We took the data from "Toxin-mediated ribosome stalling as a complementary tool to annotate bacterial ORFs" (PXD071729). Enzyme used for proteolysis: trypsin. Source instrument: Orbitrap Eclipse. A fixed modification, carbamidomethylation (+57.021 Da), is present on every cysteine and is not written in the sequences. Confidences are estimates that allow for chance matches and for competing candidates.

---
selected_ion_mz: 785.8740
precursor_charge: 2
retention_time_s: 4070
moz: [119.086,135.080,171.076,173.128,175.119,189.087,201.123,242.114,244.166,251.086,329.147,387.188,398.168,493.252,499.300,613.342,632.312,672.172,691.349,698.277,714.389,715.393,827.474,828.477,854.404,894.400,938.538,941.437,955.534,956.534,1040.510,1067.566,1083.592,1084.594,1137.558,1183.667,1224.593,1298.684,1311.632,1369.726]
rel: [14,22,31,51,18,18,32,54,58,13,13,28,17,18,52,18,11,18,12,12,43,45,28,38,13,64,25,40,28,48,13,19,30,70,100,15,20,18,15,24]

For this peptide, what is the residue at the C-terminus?
K (lysine).

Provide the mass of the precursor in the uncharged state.
1569.733 Da, i.e. (m/z − 1.00728) × 2.

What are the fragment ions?
* 1137.558 = y10
* 244.166 = y2
* 242.114 = b3-H2O
* 941.437 = y8
* 171.076 = b2-H2O
* 1224.593 = y11
* 189.087 = b2
* 1311.632 = y12
* 1040.510 = y9
* 329.147 = b4-H2O
* 854.404 = y7
* 691.349 = y6

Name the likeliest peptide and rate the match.
#1 STASSPVSYNAFDPK 99%
Another precursor seems to contribute: TVADVQQITNPNLR, charge 2, m/z 784.92; its peaks: y1 175.119, b2 201.123, b4 387.188, y4 499.300, y5 613.342, y6 714.389, y7 827.474, y8 955.534, y9 1083.592